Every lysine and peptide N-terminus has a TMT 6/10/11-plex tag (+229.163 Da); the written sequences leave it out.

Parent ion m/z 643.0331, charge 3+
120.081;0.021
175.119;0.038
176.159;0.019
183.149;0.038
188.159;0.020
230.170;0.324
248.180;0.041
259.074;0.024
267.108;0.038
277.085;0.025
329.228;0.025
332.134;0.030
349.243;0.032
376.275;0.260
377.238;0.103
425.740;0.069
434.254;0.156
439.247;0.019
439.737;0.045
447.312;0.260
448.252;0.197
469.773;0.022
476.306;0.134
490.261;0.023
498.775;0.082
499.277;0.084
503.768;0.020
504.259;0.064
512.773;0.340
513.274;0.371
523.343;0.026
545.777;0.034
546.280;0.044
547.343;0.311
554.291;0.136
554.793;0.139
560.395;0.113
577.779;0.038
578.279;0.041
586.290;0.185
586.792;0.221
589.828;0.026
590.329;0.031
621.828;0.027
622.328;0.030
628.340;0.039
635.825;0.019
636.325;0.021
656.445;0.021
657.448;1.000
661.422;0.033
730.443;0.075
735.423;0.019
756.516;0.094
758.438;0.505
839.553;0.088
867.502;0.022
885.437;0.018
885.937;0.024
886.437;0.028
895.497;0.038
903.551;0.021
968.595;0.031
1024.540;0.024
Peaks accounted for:
- imm(F), 120.081
- tag ion, 230.170
- internal-EM[+15.9949]-18, 259.074
- internal-HE, 267.108
- internal-EM[+15.9949], 277.085
- y4(2+), 329.228
- a1, 349.243
- y1, 376.275
- b1, 377.238
- b6-18(2+), 439.247
- b6-17(2+), 439.737
- y2, 447.312
- b6(2+), 448.252
- b2, 476.306
- b7-18(2+), 503.768
- b7-17(2+), 504.259
- b7(2+), 512.773
- b7(2+) 13C, 513.274
- b3, 547.343
- y3, 560.395
- b8-17(2+), 577.779
- b8-17(2+) 13C, 578.279
- b8(2+), 586.290
- b8(2+) 13C, 586.792
- b9(2+), 635.825
- b9(2+) 13C, 636.325
- y4, 657.448
- a5, 730.443
- y5, 756.516
- b5, 758.438
- y6-64, 839.553
- a6, 867.502
- b6, 895.497
- y6, 903.551
- y7-64, 968.595
- b7, 1024.540
Candidate: FVAPNHEM[+15.9949]VPLAK - 0.99
Molecular formula: C83[13C]8H145N19[15N]2O22S | Theoretical neutral mass: 1926.0803 Da | Error: -1.5 ppm | Matched intensity: 80% | Bond coverage: 11 of 12 | Organism: Drosophila melanogaster | Order not fixed by the main ion series: P4-N5

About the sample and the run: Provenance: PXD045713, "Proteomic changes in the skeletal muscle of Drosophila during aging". Sample origin: Drosophila melanogaster. Sample details: run type: fraction series; strain: w1118; material: thorax (skeletal muscle), male; mixed conditions: age 1 week and 8 weeks; fraction: 4. Proteins were subjected to digestion with trypsin. For these measurements the instrument was Orbitrap Fusion and fragmentation was done by HCD.